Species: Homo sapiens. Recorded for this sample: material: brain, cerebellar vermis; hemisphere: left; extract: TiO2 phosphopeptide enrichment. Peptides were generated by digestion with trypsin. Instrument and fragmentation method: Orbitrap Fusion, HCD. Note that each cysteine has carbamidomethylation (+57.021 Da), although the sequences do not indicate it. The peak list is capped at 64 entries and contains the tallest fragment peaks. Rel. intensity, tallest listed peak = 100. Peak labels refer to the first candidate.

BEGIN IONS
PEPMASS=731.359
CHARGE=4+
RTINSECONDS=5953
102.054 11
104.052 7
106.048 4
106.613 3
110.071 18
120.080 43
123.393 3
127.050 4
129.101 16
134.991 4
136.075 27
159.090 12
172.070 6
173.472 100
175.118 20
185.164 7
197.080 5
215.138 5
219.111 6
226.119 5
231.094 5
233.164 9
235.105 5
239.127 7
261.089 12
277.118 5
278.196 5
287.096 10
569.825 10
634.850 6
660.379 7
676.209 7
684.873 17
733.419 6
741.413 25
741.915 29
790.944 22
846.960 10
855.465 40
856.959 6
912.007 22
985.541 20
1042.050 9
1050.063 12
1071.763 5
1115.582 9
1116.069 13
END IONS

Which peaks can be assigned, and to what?
120.08  imm F
855.47  y14^2
741.92  y12^2 13C
136.08  imm Y
741.41  y12^2
790.94  y13^2
912.01  y15^2
985.54  y16^2
175.12  y1
110.07  imm H
684.87  y11^2
261.09  internal-ME
1050.06  y17^2
102.05  imm E
569.83  y9^2
287.10  b3
846.96  y14-NH3^2
1115.58  y18^2
104.05  imm M
676.21  b6-NH3
172.07  b2
231.09  internal-TE
277.12  internal-EF
215.14  internal-LT

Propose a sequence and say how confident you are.
NGDENYMEFLEVLTEHLDRVMLVR
How sure: near certain

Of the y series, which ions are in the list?
y1, y9, y11, y12, y13, y14, y15, y16, y17 and y18.